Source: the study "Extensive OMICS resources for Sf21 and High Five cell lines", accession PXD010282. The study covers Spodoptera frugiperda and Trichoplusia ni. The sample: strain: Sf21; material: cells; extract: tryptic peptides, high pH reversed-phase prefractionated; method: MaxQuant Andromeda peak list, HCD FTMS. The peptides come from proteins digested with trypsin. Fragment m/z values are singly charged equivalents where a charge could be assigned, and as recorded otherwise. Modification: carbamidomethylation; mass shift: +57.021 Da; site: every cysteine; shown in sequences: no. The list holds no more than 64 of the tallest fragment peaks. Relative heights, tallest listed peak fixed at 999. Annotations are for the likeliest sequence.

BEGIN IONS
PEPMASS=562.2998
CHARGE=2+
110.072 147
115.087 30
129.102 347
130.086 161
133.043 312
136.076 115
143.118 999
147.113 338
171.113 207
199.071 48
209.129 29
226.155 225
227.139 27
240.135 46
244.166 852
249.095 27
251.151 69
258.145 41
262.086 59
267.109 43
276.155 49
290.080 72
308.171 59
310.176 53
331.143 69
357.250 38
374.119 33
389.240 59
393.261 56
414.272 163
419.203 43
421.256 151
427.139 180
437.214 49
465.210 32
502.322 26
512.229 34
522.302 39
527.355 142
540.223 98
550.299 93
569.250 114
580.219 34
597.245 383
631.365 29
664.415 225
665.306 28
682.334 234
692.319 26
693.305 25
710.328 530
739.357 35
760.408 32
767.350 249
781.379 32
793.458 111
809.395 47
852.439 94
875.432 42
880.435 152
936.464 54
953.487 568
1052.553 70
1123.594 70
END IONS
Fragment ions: 147.113 y1 +K | 244.166 y2 +P | 357.250 y3 +L | 414.272 y4 +G | 527.355 y5 +L | 664.415 y6 +H | 793.458 y7 +E | 953.487 y8 +C | 1052.553 y9 +V | 171.113 b2 +AV | 331.143 b3 +C | 597.245 b5 +EH | 710.328 b6 +L | 767.350 b7 +G | 880.435 b8 +L | 129.102 y1-H2O | 130.086 y1-NH3 | 226.155 y2-H2O | 227.139 y2-NH3 | 936.464 y8-NH3 | 692.319 b6-H2O | 143.118 a2 | 569.250 a5 | 682.334 a6 | 739.357 a7 | 852.439 a8 | 1123.594 precursor | 251.151 internal HL | 262.086 internal CE-CO | 267.109 internal EH | 290.080 internal CE | 308.171 internal HLG | 421.256 internal HLGL | 427.139 internal CEH | 437.214 internal EHLG | 540.223 internal CEHL | 110.072 immonium H | 133.043 immonium C(cam)
Shortlist:
- AVCEHLGLPK (99%)
Molecular formula: C49H82N14O14S
Theoretical neutral mass: 1122.5856 Da
Matched intensity: 87%
Cleavages seen: 9 of 9
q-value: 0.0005
Neutral mass: 1122.585 Da